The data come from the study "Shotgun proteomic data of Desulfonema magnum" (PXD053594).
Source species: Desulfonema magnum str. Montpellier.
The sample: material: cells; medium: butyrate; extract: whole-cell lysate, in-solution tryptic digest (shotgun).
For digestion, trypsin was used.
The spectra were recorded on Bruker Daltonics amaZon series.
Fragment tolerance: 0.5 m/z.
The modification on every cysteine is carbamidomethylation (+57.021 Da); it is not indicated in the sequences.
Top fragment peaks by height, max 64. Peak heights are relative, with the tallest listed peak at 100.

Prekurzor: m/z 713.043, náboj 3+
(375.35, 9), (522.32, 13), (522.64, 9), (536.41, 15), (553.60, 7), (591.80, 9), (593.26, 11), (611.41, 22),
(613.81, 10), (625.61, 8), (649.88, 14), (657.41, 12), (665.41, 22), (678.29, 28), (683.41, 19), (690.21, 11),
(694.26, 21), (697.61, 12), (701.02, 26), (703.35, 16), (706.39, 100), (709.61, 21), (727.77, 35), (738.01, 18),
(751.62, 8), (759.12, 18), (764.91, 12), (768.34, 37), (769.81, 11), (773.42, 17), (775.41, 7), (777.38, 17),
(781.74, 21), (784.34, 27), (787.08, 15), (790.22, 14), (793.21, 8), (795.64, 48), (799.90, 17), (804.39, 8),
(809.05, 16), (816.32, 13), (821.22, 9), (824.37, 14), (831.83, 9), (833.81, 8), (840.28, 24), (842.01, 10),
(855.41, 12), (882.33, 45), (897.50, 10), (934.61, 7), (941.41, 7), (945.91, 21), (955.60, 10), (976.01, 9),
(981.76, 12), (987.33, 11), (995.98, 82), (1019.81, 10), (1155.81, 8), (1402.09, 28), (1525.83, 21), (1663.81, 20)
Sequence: EVDILIVGGGMAACGTAFEVK 99%
Elemental formula: C93H153N23O30S2 | Calculated mass: 2136.0595 Da | Intensity explained: 31% | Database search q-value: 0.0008 | Organism: Desulfonema magnum | Order not shown by the fragments: E1-D3, G9-A12, G15-T16, E19-V20
Fragment ions: 995.98: b(20)²⁺, 882.33: b(18)²⁺, 727.77: y(15)²⁺, 678.29: y(14)²⁺, 784.34: y(16)²⁺, 665.41: b(6)-H2O, 694.26: y(6) or b(14)²⁺, 683.41: b(6), 649.88: y(13)²⁺, 522.32: y(4), 593.26: y(5), 897.50: y(18)²⁺, 613.81: b(13)²⁺, 375.35: y(3), 751.62: y(7), 1155.81: b(12), 775.41: y(16)-H2O²⁺